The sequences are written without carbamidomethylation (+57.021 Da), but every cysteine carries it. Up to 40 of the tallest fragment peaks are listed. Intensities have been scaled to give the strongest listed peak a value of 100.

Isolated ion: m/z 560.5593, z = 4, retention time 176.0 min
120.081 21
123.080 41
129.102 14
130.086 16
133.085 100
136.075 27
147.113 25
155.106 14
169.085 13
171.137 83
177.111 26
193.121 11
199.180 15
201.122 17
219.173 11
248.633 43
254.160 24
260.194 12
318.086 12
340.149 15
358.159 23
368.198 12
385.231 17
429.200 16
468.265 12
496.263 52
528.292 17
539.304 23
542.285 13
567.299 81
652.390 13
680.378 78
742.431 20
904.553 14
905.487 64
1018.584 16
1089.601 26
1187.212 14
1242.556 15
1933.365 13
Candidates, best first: {"RPNQALLEN(+0.98)IALYLTHMLK": "95%"}
Formula: C101H167N27O28S
Calculated monoisotopic mass: 2238.2195 Da
Explained intensity: 57%
Measured neutral mass: 2238.208 Da
Peak annotations:
- y1-H2O, 129.10
- y1-NH3, 130.09
- imm(Y), 136.08
- y1, 147.11
- b4++, 248.63
- b2, 254.16
- y2, 260.19
- internal LEN(+0.98)-H2O, 340.15
- internal LEN(+0.98), 358.16
- b3, 368.20
- a4, 468.27
- b4, 496.26
- y4, 528.29
- a5, 539.30
- b5, 567.30
- a6, 652.39
- b6, 680.38
- y6, 742.43
- y7, 905.49
- y8, 1018.58
- y9, 1089.60

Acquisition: Sample from Homo sapiens. Recorded for this sample: run type: fraction series; strain: HEK293; material: cells; dose: 1 mg peptide; fraction: 06. Peptides were produced with trypsin as the protease. Frag. method: HCD.